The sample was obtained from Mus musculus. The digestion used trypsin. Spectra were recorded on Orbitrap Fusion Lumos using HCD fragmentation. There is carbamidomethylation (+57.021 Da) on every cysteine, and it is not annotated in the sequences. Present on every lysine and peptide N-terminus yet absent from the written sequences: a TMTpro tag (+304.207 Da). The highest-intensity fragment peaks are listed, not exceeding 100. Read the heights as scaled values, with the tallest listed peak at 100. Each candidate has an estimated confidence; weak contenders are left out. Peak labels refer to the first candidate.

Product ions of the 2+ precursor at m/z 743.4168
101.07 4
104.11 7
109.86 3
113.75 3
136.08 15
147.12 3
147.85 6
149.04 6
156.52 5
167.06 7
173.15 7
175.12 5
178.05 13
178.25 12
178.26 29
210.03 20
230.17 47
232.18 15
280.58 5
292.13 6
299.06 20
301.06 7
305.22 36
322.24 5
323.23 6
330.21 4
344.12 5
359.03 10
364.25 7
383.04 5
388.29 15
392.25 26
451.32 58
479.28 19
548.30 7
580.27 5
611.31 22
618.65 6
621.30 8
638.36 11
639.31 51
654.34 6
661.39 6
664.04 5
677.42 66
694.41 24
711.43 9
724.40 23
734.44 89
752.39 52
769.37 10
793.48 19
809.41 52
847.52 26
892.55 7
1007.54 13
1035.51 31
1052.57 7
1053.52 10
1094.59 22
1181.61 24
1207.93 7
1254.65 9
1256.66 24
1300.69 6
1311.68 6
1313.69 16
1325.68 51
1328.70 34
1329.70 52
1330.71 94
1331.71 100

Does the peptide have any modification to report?
None to report.

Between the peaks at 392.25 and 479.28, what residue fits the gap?
Peak-to-peak difference 87.03; matches serine (S), residue mass 87.03.

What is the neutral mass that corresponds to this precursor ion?
The m/z less the proton mass (1.00728), all multiplied by 2, is 1484.819 Da.

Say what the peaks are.
m/z 451.32: y1 +K
m/z 677.42: y3 +PE
m/z 734.44: y4 +G
m/z 847.52: y5 +L
m/z 1094.59: y7 +SC
m/z 392.25: b1 +S
m/z 479.28: b2 +S
m/z 639.31: b3 +C
m/z 752.39: b4 +L
m/z 809.41: b5 +G
m/z 1035.51: b7 +PE
m/z 621.30: b3-18
m/z 364.25: a1
m/z 611.31: a3
m/z 724.40: a4
m/z 305.22: tag ion

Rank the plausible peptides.
SSCLGPEK
Confidence: 99%

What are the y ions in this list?
y1, y3, y4, y5 and y7.

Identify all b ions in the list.
b1, b2, b3, b4, b5 and b7.

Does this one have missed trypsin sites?
No missed cleavages.

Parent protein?
Carbonic anhydrase 4 (Ca4, Q64444), residues 33 to 40; number of other genes with the same peptide: 1.